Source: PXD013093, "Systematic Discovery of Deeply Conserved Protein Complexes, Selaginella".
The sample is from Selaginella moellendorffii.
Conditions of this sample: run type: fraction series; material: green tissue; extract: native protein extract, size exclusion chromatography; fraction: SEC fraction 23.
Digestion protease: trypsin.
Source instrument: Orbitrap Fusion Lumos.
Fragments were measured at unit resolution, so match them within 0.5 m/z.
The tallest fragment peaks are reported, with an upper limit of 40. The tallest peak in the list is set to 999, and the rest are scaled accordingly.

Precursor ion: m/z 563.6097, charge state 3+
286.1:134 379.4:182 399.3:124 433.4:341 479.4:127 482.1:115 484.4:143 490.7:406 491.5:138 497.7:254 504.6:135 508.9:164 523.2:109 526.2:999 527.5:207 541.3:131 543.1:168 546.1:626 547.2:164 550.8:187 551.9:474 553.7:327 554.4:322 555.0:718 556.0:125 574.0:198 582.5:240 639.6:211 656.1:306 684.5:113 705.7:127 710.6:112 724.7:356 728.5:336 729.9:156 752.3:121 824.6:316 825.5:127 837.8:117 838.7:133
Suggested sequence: GNHEAQDINALFGFR, confident, 99%
Elemental formula: C74H109N23O23; Calculated mass: 1687.8067 Da; Precursor error: +0.4 ppm; Share of listed intensity explained: 33%; Observed mass: 1687.807 Da
Fragment matches: 526.2: b10++ or y4 | 490.7: b9++ | 433.4: b8++ | 824.6: y7 | 656.1: b12++ | 639.6: y5 | 379.4: y3 | 825.5: y7 isotope | 752.3: b7 | 684.5: b13++ | 710.6: y6